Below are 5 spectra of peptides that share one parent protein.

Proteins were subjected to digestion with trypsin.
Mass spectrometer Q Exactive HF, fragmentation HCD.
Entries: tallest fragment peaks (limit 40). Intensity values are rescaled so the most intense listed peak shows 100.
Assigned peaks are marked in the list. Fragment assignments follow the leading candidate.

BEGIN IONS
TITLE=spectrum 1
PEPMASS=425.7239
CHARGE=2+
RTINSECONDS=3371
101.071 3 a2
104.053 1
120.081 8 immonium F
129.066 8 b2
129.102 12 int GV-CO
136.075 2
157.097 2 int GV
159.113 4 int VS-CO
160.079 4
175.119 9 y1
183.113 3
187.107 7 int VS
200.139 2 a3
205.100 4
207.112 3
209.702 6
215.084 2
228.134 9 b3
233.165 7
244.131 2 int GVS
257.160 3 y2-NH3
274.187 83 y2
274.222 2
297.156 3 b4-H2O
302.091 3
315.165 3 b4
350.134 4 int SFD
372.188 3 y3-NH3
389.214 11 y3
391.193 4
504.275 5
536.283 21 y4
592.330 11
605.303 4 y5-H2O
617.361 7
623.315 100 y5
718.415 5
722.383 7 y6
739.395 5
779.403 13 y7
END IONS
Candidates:
#1 AGVSFDVR (confidence 0.99)

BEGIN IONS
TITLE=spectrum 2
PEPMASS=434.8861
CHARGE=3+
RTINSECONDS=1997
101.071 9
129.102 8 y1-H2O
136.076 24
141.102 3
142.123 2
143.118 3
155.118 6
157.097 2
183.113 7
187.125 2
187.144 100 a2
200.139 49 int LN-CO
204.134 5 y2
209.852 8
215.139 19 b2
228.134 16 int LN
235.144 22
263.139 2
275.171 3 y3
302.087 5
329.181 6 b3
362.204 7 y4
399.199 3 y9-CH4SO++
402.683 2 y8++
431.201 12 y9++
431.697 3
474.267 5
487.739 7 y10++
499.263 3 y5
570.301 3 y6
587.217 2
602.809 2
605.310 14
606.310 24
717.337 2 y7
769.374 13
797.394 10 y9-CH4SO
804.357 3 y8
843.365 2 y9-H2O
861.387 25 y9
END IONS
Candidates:
#1 TLNIGSM[+15.9949]AHSAGK (confidence 0.99)

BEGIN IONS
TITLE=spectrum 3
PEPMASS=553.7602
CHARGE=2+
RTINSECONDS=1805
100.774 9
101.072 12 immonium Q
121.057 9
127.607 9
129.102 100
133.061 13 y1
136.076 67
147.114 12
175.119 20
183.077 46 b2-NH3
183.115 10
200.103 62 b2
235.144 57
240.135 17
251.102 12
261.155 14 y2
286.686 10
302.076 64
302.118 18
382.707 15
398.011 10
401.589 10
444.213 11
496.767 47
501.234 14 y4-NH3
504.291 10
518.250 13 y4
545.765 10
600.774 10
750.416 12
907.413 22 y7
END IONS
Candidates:
#1 AQEM[+15.9949]LQEKN (confidence 0.99)

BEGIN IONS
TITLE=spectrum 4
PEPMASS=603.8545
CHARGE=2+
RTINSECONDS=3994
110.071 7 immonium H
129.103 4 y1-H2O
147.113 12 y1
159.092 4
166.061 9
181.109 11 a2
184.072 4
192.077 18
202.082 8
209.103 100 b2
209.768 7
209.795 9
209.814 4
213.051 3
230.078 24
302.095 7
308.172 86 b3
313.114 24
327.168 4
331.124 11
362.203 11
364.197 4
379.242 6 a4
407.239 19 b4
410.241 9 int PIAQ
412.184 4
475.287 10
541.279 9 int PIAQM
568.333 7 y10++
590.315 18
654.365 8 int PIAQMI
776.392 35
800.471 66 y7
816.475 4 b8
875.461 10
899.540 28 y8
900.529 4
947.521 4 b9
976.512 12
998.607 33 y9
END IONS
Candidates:
#1 AHVVPIAQMIK (confidence 0.99)
Further peaks fit a co-eluting peptide: NDTVWDLSQK (2+, m/z 603.29): 230.08 = b2; 331.12 = b3; 362.20 = y3; 475.29 = y4; 590.32 = y5; 776.39 = y6; 875.46 = y7; 976.51 = y8

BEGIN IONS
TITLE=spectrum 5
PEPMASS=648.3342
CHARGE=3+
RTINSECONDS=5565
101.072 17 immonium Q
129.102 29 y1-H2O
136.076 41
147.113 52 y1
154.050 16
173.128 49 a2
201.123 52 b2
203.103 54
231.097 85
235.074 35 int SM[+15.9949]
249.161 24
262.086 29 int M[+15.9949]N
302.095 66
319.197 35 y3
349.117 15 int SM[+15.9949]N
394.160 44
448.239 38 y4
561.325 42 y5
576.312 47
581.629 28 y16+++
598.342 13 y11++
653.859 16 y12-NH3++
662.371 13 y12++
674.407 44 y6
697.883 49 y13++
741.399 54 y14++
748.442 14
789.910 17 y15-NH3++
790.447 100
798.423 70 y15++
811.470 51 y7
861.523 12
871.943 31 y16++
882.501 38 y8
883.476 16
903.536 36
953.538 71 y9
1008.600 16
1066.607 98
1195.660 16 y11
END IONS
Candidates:
#1 LSM[+15.9949]NSAQEIAAHIIETAK (confidence 0.99)
Further peaks fit a co-eluting peptide: TEYITLGQMLK (2+, m/z 648.85): 231.10 = b2; 394.16 = b3; 576.31 = y5; 790.45 = y7; 903.54 = y8

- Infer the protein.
  PTS system mannose-specific EIIAB component (BSQ49_11165, A0A3Q8CAH5, Liquorilactobacillus hordei).

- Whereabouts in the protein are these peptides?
  LSMNSAQEIAAHIIETAK (106-123), AHVVPIAQMIK (211-221), TLNIGSMAHSAGK (256-268), AGVSFDVR (291-298), AQEMLQEKN (315-323).

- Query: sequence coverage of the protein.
  They cover 59 of 323 residues (18%).